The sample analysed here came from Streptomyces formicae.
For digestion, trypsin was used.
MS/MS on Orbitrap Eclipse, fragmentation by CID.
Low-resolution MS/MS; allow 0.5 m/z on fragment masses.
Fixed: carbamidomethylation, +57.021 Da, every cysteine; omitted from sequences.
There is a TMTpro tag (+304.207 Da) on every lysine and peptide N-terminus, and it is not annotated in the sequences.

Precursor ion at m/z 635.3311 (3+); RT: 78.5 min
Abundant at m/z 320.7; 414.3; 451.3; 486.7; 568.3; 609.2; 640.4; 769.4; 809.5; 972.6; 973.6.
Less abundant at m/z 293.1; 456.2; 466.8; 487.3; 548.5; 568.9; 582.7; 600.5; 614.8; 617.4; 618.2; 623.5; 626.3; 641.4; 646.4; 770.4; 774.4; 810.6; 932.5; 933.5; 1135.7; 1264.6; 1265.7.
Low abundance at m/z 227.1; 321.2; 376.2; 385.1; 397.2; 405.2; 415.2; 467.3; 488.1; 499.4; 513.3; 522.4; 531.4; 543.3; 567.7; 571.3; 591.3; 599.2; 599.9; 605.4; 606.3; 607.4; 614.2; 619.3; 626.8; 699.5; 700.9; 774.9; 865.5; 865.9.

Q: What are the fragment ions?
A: y4 414.3, y5 +E 543.3, y6 +P 640.4, y6^2 320.7, y7 +E 769.4, y7^2 385.1, y8 +Y 932.5, y8^2 466.8, y9^2 +Y 548.5, b2 +LI 531.4, b3 +D 646.4, b4 +Y 809.5, b5 +Y 972.6, b6 +Y 1135.7, b6^2 568.3, b7 +E 1264.6, b12^2 865.5, y4-NH3 397.2, y7-H2O^2 376.2, b2-H2O 513.3, y4 isotope 415.2, y6 isotope 641.4, y7 isotope 770.4, b4 isotope 810.6, y8 isotope 933.5, b5 isotope 973.6, b7 isotope 1265.7

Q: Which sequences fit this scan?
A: LIDYYYEPEPAAR, probability 99%

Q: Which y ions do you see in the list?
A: y4, y5, y6, y7, y8 and y9.

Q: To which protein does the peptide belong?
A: Putrescine ABC transporter putrescine-binding protein PotF (KY5_5823, A0A291QGL0), residues 340 to 352.